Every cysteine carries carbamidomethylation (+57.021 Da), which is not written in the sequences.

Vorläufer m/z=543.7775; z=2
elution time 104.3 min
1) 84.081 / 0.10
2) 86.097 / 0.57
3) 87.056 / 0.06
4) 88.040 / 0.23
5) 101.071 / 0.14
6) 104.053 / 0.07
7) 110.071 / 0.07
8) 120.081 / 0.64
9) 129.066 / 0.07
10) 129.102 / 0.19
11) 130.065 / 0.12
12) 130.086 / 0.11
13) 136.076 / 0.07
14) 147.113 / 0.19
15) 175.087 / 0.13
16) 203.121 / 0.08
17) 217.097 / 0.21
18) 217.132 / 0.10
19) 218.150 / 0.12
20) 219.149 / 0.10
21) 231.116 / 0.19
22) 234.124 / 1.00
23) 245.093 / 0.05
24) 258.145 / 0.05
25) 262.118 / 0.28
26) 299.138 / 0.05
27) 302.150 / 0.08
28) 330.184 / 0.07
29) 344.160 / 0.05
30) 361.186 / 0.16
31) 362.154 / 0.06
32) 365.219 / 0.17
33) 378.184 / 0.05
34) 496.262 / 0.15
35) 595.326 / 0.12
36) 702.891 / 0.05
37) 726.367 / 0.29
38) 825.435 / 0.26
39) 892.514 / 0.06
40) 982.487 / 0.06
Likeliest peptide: NFVMVMFAK (99%)
Molecular formula: C51H79N11O11S2
Cleavages seen: 7 of 8
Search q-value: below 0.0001
Protein: Palmitoyl-protein thioesterase 1 (NEMVEDRAFT_v1g187212, A7S9F2)
Residues: 184-192
Taxon: Nematostella vectensis
Precursor neutral mass: 1085.540 Da
Order taken from the database: N1-F2
Fragment assignments: immonium K-NH3 84.081; a(1) 87.056; immonium M 104.053; immonium F 120.081; y(1)-H2O 129.102; y(1)-NH3 130.086; y(1) 147.113; int. VM-CO 203.121; y(2) 218.150; int. VM 231.116; a(2) 234.124; b(2)-NH3 245.093; b(2) 262.118; int. VMV 330.184; b(3)-NH3 344.160; b(3) 361.186; int. MVM 362.154; y(3) 365.219; int. FVM 378.184; y(4) 496.262; y(5) 595.326; y(6) 726.367; y(7) 825.435

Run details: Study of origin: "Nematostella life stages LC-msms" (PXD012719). This sample is of Nematostella vectensis origin. The digest was prepared with trypsin. The spectra come from Q Exactive, and fragmentation was by HCD.